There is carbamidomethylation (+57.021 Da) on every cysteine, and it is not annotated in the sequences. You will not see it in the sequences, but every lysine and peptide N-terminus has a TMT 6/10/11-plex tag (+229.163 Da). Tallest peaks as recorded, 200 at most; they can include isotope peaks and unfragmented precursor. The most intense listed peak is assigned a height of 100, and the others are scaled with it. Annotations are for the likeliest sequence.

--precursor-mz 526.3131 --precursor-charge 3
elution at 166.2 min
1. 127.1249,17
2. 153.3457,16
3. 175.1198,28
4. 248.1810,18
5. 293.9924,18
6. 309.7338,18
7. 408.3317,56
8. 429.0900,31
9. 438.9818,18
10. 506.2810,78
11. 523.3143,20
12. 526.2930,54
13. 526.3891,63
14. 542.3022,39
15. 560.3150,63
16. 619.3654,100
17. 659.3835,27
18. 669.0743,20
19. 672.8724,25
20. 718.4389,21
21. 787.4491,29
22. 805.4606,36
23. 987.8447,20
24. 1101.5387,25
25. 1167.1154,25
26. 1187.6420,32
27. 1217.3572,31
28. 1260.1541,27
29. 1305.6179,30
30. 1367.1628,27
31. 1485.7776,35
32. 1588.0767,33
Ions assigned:
y1	175.1198
y5	560.3150
y6	659.3835
b2	506.2810
b3	619.3654
b4	718.4389
b5	805.4606
y5-18	542.3022
b5-18	787.4491
reporter ion	127.1249
Peptide call: FEIVSLVGTLNR
How sure: 99%
Alternatives: n/a
Monoisotopic mass: 1575.9187 Da
Matched intensity: 41%
Bonds covered: 7 of 11
Neutral mass: 1575.917 Da

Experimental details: This sample is of Cyprinodon variegatus origin. Sample conditions: run type: fraction series; material: liver; sex: male; TMT mix: 5 ethinyl estradiol 100 ng/L pools and 5 solvent control (DMSO) pools; time: 7 days exposure. The peptides result from digestion with trypsin. Note that the instrument was LTQ Orbitrap Elite.